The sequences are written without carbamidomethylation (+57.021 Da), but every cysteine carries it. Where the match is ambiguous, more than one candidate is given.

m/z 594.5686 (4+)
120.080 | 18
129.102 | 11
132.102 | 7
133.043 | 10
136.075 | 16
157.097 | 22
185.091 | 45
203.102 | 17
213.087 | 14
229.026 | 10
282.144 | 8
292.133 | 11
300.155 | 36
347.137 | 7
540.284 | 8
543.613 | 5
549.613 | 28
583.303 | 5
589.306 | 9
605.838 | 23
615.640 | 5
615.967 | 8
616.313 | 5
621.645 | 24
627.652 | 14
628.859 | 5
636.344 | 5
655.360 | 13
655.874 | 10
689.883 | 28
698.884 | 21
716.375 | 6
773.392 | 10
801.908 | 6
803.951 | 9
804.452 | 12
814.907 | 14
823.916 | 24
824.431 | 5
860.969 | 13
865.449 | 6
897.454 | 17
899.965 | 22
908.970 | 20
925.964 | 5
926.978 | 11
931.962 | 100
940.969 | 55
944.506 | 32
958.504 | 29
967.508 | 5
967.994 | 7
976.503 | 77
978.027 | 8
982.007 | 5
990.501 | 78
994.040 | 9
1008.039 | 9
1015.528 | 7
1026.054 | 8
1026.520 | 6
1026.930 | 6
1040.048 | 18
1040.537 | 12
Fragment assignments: 132.102 y1 | 292.133 y2 | 605.838 b10²⁺ | 655.360 b11²⁺ | 698.884 b12²⁺ | 803.951 b14²⁺ | 860.969 b15²⁺ | 689.883 b12-H2O²⁺ | 120.080 immonium F | 133.043 immonium C(cam) | 136.075 immonium Y | 804.452 b14²⁺ iso1
Candidate sequences:
1. KRPFERLPADVSPINYSLCL - 0.90
Modified residues: only the fixed ones
Theoretical neutral mass: 2374.2467 Da
Error: -0.6 ppm
Intensity explained: 16%
Cleavages seen: 7 of 19
Protein's organism: Homo sapiens
Precursor neutral mass: 2374.245 Da
Stretches of unproven order: K1-D10, P13-I14, Y16-L18

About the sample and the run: Biological source: Homo sapiens. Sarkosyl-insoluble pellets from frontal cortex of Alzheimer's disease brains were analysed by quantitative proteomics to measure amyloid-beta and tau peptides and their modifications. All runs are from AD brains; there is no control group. Recorded for this sample: material: frontal cortex; clinical group: Alzheimer's disease. The digesting enzyme was Lys-N. These are HCD spectra acquired on Orbitrap Eclipse.